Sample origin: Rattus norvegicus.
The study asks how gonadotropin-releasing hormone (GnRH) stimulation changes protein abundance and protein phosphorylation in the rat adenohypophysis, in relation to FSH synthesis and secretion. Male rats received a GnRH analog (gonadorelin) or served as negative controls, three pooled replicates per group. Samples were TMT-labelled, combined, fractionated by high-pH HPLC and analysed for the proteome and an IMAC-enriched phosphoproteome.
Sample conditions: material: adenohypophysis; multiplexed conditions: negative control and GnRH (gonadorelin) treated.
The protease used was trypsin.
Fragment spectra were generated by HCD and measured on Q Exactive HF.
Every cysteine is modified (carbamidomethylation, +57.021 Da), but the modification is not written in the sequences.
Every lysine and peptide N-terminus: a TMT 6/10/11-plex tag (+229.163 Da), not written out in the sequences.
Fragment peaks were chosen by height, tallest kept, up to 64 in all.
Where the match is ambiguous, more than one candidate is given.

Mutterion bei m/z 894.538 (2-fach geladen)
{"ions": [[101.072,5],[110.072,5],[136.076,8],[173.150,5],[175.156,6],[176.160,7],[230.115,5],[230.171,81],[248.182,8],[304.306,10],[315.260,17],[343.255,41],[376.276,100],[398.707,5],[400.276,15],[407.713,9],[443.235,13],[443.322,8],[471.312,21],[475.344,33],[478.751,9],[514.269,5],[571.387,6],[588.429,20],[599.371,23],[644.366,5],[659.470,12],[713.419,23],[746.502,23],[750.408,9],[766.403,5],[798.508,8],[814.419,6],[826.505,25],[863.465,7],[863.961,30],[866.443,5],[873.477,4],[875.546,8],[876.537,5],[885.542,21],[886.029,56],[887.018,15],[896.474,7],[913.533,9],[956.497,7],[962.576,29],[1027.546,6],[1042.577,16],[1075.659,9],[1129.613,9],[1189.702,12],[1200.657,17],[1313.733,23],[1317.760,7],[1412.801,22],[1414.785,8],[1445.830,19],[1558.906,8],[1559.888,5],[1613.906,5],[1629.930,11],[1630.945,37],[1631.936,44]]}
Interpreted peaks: 376.276 [y1], 475.344 [y2], 588.429 [y3], 659.470 [y4], 746.502 [y5], 875.546 [y6], 962.576 [y7], 1075.659 [y8], 1189.702 [y9], 1317.760 [y10], 1445.830 [y12], 343.255 [b1], 400.276 [b2], 471.312 [b3], 599.371 [b4], 713.419 [b5], 826.505 [b6], 913.533 [b7], 1042.577 [b8], 1129.613 [b9], 1200.657 [b10], 1313.733 [b11], 1412.801 [b12], 315.260 [a1], 443.322 [a3], 798.508 [a6], 885.542 [parent-H2O(2+)], 886.029 [parent-NH3(2+)], 101.072 [Q immonium], 230.171 [cleaved tag]
ID: LGAQNLSESALVK
How sure: confident, 99%
PTMs: only the fixed ones
Chemical formula: C73[13C]8H140N18[15N]2O24
Calculated mass: 1787.0558 Da
Explained intensity: 68%
Bond coverage: 12 of 12
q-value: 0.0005
Protein: Parkinson disease protein 7 homolog (Park7, O88767)
Location: 77-89
Species: Rattus norvegicus
Measured neutral mass: 1787.061 Da
Cleavage: one end was not made by the enzyme
Residues the ladder does not order: none